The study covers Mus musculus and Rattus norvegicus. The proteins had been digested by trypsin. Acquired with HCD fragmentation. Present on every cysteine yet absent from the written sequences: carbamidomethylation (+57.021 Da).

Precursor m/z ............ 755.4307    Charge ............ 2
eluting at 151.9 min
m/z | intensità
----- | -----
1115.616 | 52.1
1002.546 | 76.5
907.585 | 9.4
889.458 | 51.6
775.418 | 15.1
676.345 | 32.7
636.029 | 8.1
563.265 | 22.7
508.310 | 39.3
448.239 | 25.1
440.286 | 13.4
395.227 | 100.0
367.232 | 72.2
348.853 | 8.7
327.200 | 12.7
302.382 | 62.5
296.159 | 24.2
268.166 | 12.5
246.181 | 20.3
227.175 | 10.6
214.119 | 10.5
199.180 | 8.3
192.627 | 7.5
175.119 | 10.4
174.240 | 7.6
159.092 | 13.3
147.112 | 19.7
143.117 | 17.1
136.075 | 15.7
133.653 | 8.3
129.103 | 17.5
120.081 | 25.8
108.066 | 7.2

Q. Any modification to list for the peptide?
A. Yes, namely cyclisation to pyroglutamate on the N-terminus.

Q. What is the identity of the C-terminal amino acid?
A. Lysine (K).

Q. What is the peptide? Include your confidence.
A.
1. [Gln->pyro-Glu]-QLAVLLNVLDSDVK - 99%

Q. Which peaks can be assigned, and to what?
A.
y(1)	147.112
y(2)	246.181
y(4)	448.239
y(5)	563.265
y(6)	676.345
y(7)	775.418
y(8)	889.458
y(9)	1002.546
y(10)	1115.616
b(3)	296.159
b(4)	395.227
b(5)	508.310
y(1)-H2O	129.103
a(3)	268.166
a(4)	367.232
int(LL-CO)	199.180
int(NV)	214.119
int(LL)	227.175
int(LNV)	327.200
int(VLLN)	440.286

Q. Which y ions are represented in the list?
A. y1, y2, y4, y5, y6, y7, y8, y9 and y10.

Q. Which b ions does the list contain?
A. b3, b4 and b5.

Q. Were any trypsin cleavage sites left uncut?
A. It has none.

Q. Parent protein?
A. Dyslexia-associated protein KIAA0319 homolog (Kiaa0319, Q5SZV5, Mus musculus), residues 849 to 862 (other genes whose proteins hold it: 3).